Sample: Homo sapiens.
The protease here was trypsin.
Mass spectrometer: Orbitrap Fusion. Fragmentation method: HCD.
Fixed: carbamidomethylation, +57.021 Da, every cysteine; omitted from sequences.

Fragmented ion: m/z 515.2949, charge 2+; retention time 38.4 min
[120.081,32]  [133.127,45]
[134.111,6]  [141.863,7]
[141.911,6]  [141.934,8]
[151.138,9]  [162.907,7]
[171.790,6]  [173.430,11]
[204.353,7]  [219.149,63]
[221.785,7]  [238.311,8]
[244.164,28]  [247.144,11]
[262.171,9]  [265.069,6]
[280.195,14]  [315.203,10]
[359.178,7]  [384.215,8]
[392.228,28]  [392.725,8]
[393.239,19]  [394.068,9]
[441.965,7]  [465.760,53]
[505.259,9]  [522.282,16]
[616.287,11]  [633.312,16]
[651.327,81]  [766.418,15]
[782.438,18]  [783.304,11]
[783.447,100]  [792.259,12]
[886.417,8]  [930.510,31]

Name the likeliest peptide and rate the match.
VFK(+4.03)EENQK(+4.03)
Posterior probability: 99%

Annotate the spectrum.
120.081 (imm. F), 133.127 (y1-H2O), 134.111 (y1-NH3), 151.138 (y1), 219.149 (a2), 247.144 (b2), 262.171 (y2-NH3), 280.195 (internal FK(+4.03)), 392.228 (y6++), 393.239 (y3), 465.760 (y7++), 505.259 (y4-NH3), 522.282 (y4), 633.312 (y5-H2O), 651.327 (y5), 766.418 (y6-NH3), 783.447 (y6), 930.510 (y7)

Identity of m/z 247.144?
At m/z 247.144 the ion is b2, which denotes the first 2 residues (VF), charge 1+.